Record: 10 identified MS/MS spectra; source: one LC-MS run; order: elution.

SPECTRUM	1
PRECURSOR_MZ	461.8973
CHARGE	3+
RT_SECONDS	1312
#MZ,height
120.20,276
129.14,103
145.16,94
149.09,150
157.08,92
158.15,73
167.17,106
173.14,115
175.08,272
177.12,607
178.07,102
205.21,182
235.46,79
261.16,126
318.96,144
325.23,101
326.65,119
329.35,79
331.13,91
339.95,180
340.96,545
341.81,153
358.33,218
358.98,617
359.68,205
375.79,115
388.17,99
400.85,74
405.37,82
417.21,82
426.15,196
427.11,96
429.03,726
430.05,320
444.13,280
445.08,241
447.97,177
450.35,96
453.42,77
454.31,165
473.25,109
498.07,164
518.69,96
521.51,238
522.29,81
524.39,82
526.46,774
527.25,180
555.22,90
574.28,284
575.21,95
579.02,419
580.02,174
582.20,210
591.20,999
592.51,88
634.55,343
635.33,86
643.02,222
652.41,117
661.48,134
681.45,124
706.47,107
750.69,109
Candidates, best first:
- VQDFNQYGTRR (99%)
Calculated mass: 1382.6691 Da
Cleavages seen: 7 of 10
Peak assignments: y1 (175.08), y2 (331.13), y5 (652.41), y5 2+ (326.65), y7 2+ (447.97), y8 2+ (521.51), y9 2+ (579.02), y10 2+ (643.02), y10 3+ (429.03), b4-NH3 (473.25), imm. F (120.20)

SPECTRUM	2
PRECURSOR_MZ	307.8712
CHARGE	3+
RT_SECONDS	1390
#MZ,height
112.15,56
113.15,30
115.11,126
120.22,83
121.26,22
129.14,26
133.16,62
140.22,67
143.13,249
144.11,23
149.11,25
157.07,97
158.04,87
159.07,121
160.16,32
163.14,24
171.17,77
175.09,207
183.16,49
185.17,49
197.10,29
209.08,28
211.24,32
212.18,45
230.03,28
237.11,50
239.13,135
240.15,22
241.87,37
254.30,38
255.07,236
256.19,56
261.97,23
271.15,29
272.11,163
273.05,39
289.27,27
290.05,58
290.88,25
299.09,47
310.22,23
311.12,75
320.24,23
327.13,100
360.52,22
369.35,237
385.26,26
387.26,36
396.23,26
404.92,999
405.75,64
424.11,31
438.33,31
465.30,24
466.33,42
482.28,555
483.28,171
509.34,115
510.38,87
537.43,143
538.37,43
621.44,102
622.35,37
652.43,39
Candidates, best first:
- IAVRPIPR (99%)
Calculated mass: 920.5920 Da
Cleavages seen: 6 of 7
Peak assignments: y1 (175.09), y2 (272.11), y3 (385.26), y4 (482.28), y6 2+ (369.35), y7 2+ (404.92), b2 (185.17), b5 (537.43), y2-NH3 (255.07), a2 or y1-H2O (157.07), y4 iso1 (483.28), b5 iso1 (538.37)

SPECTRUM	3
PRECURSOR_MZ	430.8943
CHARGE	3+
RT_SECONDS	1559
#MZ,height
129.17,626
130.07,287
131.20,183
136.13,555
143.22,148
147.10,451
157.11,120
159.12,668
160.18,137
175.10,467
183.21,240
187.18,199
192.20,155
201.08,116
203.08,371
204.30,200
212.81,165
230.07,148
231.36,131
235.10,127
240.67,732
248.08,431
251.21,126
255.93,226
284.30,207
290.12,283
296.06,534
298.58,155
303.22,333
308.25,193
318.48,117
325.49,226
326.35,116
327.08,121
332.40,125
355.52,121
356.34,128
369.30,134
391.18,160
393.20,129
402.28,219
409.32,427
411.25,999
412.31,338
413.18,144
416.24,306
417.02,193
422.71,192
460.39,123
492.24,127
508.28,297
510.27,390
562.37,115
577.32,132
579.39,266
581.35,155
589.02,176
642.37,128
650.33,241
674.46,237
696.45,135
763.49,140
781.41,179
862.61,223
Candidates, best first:
- TGHLVSDAVYTK (99%)
Calculated mass: 1289.6616 Da
Cleavages seen: 10 of 11
Protein: Tol-Pal system protein TolB (tolB, A0AAX3WHL1)
Location: 153-164
Peak assignments: y1 (147.10), y2 (248.08), y3 (411.25), y4 (510.27), y5 (581.35), y6 (696.45), b2 (159.12), b3 (296.06), b4 (409.32), b5 (508.28), b8 (781.41), y1-H2O (129.17), y3-H2O (393.20), y4-H2O (492.24), b6-H2O (577.32), b8 2+ or b4-H2O (391.18), imm. Y (136.13), y3 iso1 (412.31)

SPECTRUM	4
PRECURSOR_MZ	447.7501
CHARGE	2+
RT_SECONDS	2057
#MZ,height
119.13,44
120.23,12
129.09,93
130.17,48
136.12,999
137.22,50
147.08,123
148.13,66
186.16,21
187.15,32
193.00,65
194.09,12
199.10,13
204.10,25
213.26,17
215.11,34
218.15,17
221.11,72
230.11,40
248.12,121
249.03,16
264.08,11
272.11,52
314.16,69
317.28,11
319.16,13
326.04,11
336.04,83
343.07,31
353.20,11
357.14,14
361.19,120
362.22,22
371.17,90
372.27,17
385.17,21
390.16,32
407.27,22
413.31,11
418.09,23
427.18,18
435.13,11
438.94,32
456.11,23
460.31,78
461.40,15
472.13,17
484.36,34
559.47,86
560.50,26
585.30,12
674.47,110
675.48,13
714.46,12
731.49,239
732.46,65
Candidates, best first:
- YGDVVLTK (99%)
Calculated mass: 893.4858 Da
Cleavages seen: 7 of 7
Protein: Small ribosomal subunit protein uS7 (rpsG, A9W4P7)
Location: 18-25
Peak assignments: y1 (147.08), y2 (248.12), y3 (361.19), y4 (460.31), y5 (559.47), y6 (674.47), y7 (731.49), b2 (221.11), b3 (336.04), y1-H2O (129.09), y2-H2O (230.11), a2 (193.00), a4 (407.27), y3 iso1 (362.22), y4 iso1 (461.40), y5 iso1 (560.50), y6 iso1 (675.48), y7 iso1 (732.46)

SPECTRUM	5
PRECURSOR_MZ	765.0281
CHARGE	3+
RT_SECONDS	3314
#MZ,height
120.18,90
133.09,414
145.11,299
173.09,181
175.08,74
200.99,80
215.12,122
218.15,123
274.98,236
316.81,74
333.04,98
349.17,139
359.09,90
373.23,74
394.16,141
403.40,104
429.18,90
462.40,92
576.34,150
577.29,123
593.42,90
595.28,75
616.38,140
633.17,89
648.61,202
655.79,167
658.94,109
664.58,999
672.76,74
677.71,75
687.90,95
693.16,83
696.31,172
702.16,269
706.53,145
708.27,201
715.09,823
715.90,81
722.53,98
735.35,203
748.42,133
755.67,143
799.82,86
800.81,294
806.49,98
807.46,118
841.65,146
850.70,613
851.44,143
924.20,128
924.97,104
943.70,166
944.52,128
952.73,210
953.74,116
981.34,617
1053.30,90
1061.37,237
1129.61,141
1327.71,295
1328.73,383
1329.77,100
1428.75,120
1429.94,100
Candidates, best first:
- TAC(cam)GGFTAVTPTGEHASWISSR (99%)
Calculated mass: 2292.0593 Da
Cleavages seen: 13 of 21
Protein: Putative peptidase (KEC54_08320, A0A1P8QWQ3)
Location: 230-251
Peak assignments: y3 (349.17), y4 (462.40), y6 (735.35), y7 (806.49), y10 (1129.61), y12 (1327.71), y12 2+ (664.58), y13 (1428.75), y13 2+ (715.09), y15 2+ (799.82), y16 2+ (850.70), y17 2+ (924.20), y18 2+ (952.73), y19 2+ (981.34), y20 2+ (1061.37), b2 (173.09), b3 (333.04), y14-H2O 2+ (755.67), y16-H2O 2+ (841.65), b4-NH3 (373.23), b5-H2O (429.18), b6-H2O (576.34), b8-H2O (748.42), a2 (145.11), y5 or y19-H2O 3+ (648.61), y8 or y18-H2O 2+ (943.70), imm. F (120.18), y13 iso1 (1429.94)

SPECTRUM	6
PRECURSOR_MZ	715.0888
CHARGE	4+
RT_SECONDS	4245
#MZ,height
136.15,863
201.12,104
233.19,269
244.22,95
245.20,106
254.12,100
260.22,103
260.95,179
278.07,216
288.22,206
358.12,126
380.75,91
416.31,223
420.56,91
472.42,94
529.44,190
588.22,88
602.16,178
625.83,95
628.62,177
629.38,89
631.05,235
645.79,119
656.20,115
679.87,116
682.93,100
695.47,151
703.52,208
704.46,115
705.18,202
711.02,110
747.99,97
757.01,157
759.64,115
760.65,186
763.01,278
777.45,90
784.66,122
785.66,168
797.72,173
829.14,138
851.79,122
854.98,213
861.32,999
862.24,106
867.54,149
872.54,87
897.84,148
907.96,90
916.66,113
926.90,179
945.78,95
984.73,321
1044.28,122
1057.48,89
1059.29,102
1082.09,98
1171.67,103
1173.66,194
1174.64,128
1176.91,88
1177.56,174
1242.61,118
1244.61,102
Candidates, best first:
- YNPMSYHNGSIWPHDNAIC(cam)ALGLAR (90%)
Calculated mass: 2856.3224 Da
Cleavages seen: 8 of 24
Peak assignments: y4 (416.31), y5 (529.44), y7 2+ (380.75), y11 (1173.66), y14 2+ (797.72), y16 2+ (897.84), y21 2+ (1176.91), b2 (278.07), b17-NH3 2+ (984.73), imm. Y (136.15), y11 iso1 (1174.64)

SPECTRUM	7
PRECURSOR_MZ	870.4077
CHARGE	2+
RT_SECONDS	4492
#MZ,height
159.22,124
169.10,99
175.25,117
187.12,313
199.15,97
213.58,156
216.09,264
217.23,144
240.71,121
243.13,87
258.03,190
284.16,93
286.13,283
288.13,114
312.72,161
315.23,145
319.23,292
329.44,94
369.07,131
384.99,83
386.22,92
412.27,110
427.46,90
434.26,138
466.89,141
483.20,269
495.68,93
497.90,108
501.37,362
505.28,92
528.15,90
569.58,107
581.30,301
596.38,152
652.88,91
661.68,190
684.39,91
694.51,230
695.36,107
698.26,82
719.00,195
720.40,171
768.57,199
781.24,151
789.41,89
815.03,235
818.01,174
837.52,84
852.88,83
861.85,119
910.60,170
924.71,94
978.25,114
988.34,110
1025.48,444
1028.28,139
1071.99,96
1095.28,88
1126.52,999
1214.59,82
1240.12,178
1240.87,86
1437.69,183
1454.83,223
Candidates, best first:
- DAVNTLTDESLFDGSR (99%)
Calculated mass: 1738.8010 Da
Cleavages seen: 12 of 15
Protein: NADH-quinone oxidoreductase subunit NuoE (nuoE, A0AAX3WI28)
Location: 192-207
Peak assignments: y1 (175.25), y3 (319.23), y4 (434.26), y5 (581.30), y6 (694.51), y7 (781.24), y8 (910.60), y9 (1025.48), y10 (1126.52), y13 (1454.83), b2 (187.12), b3 (286.13), b5 (501.37), y13-NH3 (1437.69), b2-H2O (169.10), b5-H2O (483.20), b6-H2O (596.38), b7-NH3 (698.26), a2 (159.22), a3 (258.03), y6 iso1 (695.36)

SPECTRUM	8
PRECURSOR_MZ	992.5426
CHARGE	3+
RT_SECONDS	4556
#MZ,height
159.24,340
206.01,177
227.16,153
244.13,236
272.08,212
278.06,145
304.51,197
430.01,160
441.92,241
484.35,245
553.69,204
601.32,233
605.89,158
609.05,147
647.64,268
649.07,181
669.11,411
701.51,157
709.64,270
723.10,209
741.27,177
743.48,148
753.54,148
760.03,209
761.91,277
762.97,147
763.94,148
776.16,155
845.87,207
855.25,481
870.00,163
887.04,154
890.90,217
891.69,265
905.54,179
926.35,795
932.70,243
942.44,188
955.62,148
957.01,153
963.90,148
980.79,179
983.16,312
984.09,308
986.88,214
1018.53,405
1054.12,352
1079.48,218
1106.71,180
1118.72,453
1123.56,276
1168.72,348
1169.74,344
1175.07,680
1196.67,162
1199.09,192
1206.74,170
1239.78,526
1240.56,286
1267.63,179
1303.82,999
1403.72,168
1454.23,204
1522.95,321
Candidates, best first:
- AEAVKEIEAALAAGEPEKPSPANITLVTR (99%)
Calculated mass: 2974.5975 Da
Cleavages seen: 11 of 28
Peak assignments: y11 (1168.72), y12 2+ (649.07), y14 (1522.95), y14 2+ (761.91), y16 2+ (855.25), y17 2+ (890.90), y18 2+ (926.35), y20 2+ (1018.53), y23 2+ (1175.07), b3 (272.08), b7 (741.27), b12 (1196.67), b13 (1267.63), b16 2+ (776.16), a3 (244.13), precursor-H2O 3+ (986.88)

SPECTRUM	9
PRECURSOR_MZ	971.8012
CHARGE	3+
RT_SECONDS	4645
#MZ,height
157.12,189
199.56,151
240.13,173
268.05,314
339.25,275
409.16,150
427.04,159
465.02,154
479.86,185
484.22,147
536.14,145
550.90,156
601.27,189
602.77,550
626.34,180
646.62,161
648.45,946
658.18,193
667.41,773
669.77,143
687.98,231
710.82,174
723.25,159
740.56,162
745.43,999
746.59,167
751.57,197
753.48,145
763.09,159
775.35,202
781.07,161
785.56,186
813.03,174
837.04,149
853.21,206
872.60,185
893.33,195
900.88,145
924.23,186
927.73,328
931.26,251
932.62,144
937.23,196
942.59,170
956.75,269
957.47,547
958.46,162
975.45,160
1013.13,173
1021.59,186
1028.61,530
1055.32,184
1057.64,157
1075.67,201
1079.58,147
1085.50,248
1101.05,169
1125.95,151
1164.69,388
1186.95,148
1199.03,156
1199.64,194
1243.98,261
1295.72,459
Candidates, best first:
- YGEFGHIATVEEVSVPGLAPDPGSEAER (90%)
Calculated mass: 2912.3828 Da
Cleavages seen: 8 of 27
Protein: Acetylornithine deacetylase (argE, A0A2N9AZA1)
Location: 295-322
Peak assignments: y6 (648.45), y7 (745.43), y9 (957.47), y10 (1028.61), y13 (1295.72), b10 (1075.67), b11 2+ (602.77), b12 2+ (667.41), b10-H2O (1057.64), b14-H2O 2+ (751.57), y7 iso1 (746.59), y9 iso1 (958.46)

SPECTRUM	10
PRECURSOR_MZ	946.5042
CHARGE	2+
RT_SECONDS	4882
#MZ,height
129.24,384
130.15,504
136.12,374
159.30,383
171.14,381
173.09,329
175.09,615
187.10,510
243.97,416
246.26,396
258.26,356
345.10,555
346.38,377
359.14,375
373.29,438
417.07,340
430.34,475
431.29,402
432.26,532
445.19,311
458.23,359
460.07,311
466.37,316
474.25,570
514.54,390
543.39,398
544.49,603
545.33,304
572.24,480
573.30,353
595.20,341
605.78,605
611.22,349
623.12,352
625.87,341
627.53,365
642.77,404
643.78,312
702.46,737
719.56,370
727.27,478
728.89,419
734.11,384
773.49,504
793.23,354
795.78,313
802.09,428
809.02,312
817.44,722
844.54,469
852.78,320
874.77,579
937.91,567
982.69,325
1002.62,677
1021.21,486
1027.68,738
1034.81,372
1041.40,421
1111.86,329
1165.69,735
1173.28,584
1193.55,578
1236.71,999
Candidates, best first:
- LGPFQIAYQTAGTLNAAR (99%)
Calculated mass: 1890.9952 Da
Cleavages seen: 10 of 17
Peak assignments: y1 (175.09), y2 (246.26), y5 (544.49), y7 (702.46), y8 (773.49), y10 (1002.62), y11 (1165.69), y12 (1236.71), b2 (171.14), b5 (543.39), precursor-H2O 2+ (937.91), imm. Y (136.12)

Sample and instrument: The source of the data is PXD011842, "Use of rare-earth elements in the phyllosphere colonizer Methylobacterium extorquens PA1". Species sampled: Methylorubrum extorquens PA1. Experimental condition: strain: PA1; material: bacterial cells. The enzyme used for digestion was trypsin. Fragmentation: HCD; instrument: Orbitrap Fusion. Fragment m/z values are accurate only to about 0.5.